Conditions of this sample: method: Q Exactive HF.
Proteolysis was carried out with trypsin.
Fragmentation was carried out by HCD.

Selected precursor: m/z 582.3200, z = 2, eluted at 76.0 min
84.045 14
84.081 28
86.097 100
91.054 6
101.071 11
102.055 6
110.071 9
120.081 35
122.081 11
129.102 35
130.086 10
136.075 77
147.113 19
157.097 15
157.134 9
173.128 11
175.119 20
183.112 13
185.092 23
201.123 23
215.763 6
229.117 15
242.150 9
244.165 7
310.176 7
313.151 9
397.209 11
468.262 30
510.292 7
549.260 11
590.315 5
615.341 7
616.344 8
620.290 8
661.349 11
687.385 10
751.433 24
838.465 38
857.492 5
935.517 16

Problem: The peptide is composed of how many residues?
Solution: Its length is 11 residues.

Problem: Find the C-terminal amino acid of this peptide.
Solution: Lysine, K.

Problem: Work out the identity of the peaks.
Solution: 147.11 = y1+, 310.18 = y2+, 397.21 = y3+, 510.29 = y4+, 751.43 = y7+, 838.47 = y8+, 935.52 = y9+, 468.26 = y9++, 229.12 = b2+, 129.10 = y1-H2O+, 130.09 = y1-NH3+, 201.12 = a2+, 157.10 = internal-PS-CO, 185.09 = internal-PS, 242.15 = internal-GAI, 313.15 = internal-PSGA, 84.08 = immonium K-NH3, 86.10 = immonium L/I, 136.08 = immonium Y

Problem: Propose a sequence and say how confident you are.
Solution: LDPSGAILSYK
Conf.: 99%
Could also be: none in contention

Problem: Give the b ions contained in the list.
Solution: b2.

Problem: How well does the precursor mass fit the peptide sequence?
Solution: Theory gives m/z 582.3190; the error is then +1.8 ppm.

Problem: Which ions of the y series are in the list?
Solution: y1, y2, y3, y4, y7, y8 and y9.

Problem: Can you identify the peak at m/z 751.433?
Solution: That's y7+ at m/z 751.433, in other words the last 7 residues (GAILSYK), charge 1+.